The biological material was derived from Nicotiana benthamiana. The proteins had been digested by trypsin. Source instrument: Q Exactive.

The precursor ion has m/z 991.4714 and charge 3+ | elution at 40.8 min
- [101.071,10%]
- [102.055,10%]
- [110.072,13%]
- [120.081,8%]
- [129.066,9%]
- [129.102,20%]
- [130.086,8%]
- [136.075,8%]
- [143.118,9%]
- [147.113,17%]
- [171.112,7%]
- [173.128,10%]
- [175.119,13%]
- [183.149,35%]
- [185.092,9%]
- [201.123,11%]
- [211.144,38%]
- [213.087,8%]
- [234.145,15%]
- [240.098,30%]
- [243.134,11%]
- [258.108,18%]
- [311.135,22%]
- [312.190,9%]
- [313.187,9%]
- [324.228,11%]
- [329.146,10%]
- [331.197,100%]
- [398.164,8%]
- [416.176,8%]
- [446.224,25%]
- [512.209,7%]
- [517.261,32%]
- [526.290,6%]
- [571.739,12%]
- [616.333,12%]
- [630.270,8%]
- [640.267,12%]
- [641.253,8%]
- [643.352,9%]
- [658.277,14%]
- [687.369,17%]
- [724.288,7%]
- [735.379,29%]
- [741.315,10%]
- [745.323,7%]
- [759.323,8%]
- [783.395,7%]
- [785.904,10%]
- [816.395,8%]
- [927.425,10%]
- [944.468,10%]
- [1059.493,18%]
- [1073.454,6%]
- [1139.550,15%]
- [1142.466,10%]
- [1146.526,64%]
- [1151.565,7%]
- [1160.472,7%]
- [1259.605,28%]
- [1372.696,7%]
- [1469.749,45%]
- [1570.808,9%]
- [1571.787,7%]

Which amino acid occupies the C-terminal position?
K, that is, lysine.

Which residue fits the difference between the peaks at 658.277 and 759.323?
Measured gap 101.046 versus residue mass 101.048: a match to threonine (T).

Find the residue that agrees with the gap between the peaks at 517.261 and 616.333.
The peaks are 99.072 apart, matching valine (V) with residue mass 99.068.

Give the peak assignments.
immonium Q 101.071, a(1) 102.055, y(1)-H2O 129.102, y(1)-NH3 130.086, internal AV-CO 143.118, y(1) 147.113, internal AV 171.112, internal SL-CO 173.128, internal PL-CO 183.149, internal PS 185.092, internal SL 201.123, internal PL 211.144, internal DP 213.087, y(2) 234.145, b(2)-H2O 240.098, internal LE 243.134, b(2) 258.108, b(3)-H2O 311.135, internal TPL 312.190, y(3)-H2O 313.187, internal PLL 324.228, b(3) 329.146, y(3) 331.197, b(4)-H2O 398.164, b(4) 416.176, y(4) 446.224, b(5)-H2O 512.209, y(5) 517.261, internal PLLSD 526.290, y(6) 616.333, b(6)-H2O 640.267, b(6)-NH3 641.253, b(6) 658.277, y(7) 687.369, y(14)++ 735.379, b(7)-H2O 741.315, b(7) 759.323, y(15)++ 785.904, y(9) 944.468, y(10) 1059.493, b(10) 1073.454, b(11)-H2O 1142.466, y(11) 1146.526, b(11) 1160.472, y(12) 1259.605, y(13) 1372.696, y(14) 1469.749, y(15) 1570.808

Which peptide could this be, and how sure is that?
EQASNQTGEQSLETPLLSDQEAVADPSK
Match confidence: near certain, 99%
Other candidates: none